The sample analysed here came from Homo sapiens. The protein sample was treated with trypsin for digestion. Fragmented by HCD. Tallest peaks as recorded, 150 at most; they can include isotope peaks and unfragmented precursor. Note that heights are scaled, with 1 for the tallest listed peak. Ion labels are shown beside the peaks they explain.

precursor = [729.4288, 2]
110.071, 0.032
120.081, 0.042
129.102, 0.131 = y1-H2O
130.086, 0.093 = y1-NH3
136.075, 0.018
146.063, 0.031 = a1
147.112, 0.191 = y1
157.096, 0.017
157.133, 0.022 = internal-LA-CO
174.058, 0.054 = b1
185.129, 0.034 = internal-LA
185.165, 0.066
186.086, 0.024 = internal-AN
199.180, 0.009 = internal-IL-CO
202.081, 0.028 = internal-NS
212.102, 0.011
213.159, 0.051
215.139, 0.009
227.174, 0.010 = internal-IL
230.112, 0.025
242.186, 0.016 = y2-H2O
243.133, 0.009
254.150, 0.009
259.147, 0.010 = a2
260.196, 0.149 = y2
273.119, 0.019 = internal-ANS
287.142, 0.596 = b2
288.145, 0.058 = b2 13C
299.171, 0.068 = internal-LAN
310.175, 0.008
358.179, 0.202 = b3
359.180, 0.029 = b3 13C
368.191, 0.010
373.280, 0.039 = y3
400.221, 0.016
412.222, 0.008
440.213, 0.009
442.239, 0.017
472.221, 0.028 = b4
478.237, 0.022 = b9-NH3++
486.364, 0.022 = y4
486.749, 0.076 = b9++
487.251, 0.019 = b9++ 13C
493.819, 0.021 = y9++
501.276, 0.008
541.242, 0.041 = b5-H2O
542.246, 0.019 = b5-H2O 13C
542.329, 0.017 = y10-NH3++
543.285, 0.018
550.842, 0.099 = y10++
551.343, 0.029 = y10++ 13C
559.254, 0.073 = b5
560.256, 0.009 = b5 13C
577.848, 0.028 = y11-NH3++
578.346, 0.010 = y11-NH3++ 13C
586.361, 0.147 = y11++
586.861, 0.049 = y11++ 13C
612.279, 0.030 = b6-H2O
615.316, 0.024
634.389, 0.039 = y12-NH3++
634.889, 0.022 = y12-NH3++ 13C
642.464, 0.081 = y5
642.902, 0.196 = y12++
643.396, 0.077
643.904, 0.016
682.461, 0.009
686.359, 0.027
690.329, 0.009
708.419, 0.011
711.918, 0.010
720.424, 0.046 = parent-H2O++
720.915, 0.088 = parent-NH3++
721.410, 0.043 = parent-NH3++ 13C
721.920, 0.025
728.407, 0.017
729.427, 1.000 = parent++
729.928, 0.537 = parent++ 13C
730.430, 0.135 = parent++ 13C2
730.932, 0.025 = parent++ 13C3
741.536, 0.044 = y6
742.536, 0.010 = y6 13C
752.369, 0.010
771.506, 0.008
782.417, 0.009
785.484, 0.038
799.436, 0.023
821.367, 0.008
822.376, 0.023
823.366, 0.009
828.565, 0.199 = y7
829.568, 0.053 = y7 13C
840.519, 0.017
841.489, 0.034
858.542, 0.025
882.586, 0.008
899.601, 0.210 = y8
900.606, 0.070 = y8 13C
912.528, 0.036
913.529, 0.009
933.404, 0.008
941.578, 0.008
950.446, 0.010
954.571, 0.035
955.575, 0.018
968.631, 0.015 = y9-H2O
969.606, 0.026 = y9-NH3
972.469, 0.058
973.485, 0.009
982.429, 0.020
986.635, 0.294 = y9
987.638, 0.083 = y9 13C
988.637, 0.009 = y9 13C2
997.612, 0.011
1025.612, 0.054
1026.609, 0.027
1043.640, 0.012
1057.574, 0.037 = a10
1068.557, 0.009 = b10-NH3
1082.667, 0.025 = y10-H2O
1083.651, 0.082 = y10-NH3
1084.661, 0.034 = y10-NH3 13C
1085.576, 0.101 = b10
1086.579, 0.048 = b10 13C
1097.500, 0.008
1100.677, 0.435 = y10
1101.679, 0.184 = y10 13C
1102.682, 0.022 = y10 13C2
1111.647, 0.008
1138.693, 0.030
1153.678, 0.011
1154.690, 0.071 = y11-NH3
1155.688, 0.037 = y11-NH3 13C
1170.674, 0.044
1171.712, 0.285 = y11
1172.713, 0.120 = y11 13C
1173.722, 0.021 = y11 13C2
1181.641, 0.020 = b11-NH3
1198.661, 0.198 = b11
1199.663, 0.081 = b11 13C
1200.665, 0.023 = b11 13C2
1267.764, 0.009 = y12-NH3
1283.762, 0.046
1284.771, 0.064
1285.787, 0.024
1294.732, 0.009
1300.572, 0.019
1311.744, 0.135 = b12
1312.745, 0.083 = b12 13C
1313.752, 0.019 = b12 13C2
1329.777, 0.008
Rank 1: [Acetyl]-MLANSASVRILIK (99%)
Molecular formula: C64H116N18O18S
Monoisotopic mass: 1456.8436 Da
Error: -0.4 ppm
Share of listed intensity explained: 85%
Cleavages seen: 12 of 12
From protein: Dihydropyrimidinase-related protein 5 (DPYSL5, Q9BPU6)
Residues: 1-13
Organism: Homo sapiens
Precursor neutral mass: 1456.843 Da